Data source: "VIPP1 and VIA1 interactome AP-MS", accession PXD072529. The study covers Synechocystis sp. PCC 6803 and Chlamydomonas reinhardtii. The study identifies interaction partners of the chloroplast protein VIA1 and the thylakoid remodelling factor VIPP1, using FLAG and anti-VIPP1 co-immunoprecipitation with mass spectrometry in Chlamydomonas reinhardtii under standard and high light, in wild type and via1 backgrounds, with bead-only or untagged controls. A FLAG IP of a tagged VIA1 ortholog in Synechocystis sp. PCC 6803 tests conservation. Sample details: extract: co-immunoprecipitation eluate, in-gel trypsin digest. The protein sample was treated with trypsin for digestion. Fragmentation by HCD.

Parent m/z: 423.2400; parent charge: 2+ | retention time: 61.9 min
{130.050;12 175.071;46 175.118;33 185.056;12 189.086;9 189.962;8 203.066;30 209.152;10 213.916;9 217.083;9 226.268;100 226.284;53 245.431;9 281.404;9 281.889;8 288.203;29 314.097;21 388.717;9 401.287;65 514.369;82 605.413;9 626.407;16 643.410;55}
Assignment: DSELLLR
ID confidence: confident, 99%
Mods: none | Explained intensity: 61% | Protein: Uncharacterized protein (CHLRE_14g616700v5, A0A2K3CXM6) | Order not fixed by the main ion series: D1-S2
Fragment matches: y4 = 514.37, y3 = 401.29, y5 = 643.41, a2 = 175.07, y1 = 175.12, b2 = 203.07, y2 = 288.20, b3-18 = 314.10, b2-18 = 185.06, int SE-28 = 189.09, int SE = 217.08